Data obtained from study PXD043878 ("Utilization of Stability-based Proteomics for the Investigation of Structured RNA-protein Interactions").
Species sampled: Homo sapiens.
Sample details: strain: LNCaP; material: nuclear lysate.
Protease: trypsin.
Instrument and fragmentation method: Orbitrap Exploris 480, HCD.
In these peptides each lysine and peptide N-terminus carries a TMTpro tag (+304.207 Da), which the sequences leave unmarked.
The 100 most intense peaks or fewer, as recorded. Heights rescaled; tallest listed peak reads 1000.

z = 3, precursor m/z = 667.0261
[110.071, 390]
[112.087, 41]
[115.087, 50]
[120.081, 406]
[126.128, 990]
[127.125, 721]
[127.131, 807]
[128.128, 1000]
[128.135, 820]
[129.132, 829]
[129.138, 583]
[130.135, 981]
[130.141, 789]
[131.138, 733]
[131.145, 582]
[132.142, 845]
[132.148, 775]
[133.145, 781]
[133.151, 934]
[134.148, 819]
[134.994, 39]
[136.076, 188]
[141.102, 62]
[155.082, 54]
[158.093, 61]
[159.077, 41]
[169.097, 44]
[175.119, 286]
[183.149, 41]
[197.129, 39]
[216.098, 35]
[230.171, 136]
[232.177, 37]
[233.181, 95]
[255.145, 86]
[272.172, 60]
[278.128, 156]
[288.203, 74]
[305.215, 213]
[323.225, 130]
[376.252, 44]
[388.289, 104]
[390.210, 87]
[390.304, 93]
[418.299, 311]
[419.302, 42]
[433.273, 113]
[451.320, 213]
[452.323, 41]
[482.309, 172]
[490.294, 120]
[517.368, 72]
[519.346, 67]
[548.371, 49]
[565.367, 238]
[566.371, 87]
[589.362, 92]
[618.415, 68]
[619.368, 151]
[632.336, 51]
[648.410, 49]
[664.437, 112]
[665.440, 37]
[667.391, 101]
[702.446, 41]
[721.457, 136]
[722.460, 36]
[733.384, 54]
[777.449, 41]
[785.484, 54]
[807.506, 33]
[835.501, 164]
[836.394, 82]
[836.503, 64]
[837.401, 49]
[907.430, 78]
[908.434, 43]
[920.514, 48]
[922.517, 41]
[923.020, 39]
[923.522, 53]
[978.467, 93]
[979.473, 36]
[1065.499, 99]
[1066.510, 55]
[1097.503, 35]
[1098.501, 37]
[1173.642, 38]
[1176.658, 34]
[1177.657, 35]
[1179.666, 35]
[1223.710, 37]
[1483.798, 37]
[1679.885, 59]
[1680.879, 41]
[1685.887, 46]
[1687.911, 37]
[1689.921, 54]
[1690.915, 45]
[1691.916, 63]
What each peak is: 112.087 imm. R-NH3, 120.081 imm. F, 126.128 tag reporter, 127.125 tag reporter, 127.131 tag reporter, 128.128 tag reporter, 128.135 tag reporter, 129.132 tag reporter, 129.138 tag reporter, 130.135 tag reporter, 130.141 tag reporter, 131.138 tag reporter, 131.145 tag reporter, 132.142 tag reporter, 132.148 tag reporter, 133.145 tag reporter, 133.151 tag reporter, 134.148 tag reporter, 158.093 y1-NH3, 175.119 y1, 288.203 y2, 305.215 tag ion, 390.304 a1, 418.299 b1, 419.302 b1 13C, 565.367 b2, 566.371 b2 13C, 632.336 y5, 664.437 b3, 665.440 b3 13C, 721.457 b4, 722.460 b4 13C, 733.384 y6, 807.506 a5, 835.501 b5, 836.394 y7, 836.503 b5 13C, 837.401 y7 13C, 907.430 y8, 908.434 y8 13C, 978.467 y9, 979.473 y9 13C, 1065.499 y10, 1066.510 y10 13C
Leading candidate: IFVGNVSAACTSQELR
Probability: 0.99
Elemental formula: C80[13C]7H144N22[15N]2O27S | Theoretical neutral mass: 1998.0529 Da | Matched intensity: 79% | Backbone bonds with an ion: 13 of 15 | Protein's organism: Homo sapiens | Stretches of unproven order: S12-E14